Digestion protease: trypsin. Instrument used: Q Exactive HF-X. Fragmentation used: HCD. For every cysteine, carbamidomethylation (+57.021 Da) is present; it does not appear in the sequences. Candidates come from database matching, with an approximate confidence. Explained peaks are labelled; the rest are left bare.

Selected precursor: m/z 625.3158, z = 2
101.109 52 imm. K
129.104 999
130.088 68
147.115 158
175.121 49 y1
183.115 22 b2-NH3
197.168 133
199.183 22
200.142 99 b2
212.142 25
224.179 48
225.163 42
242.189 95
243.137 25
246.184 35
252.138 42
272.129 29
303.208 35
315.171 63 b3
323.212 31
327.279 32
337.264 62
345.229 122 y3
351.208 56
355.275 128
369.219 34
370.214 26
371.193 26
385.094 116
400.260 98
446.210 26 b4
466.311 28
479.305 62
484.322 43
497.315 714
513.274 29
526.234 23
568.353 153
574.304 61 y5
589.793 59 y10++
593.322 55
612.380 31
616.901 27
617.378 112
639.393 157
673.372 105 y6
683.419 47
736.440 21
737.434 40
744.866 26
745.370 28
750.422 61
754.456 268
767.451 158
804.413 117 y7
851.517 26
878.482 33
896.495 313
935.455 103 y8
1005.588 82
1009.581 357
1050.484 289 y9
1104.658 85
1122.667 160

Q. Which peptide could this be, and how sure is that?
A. AKDMMVNDGIR (99%)

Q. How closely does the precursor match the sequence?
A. Calculated m/z 625.3050 implies an error of +17.2 ppm.

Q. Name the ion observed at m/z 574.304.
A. The peak at m/z 574.304 is the ion y5, which here means the last 5 residues (NDGIR), charge 1+.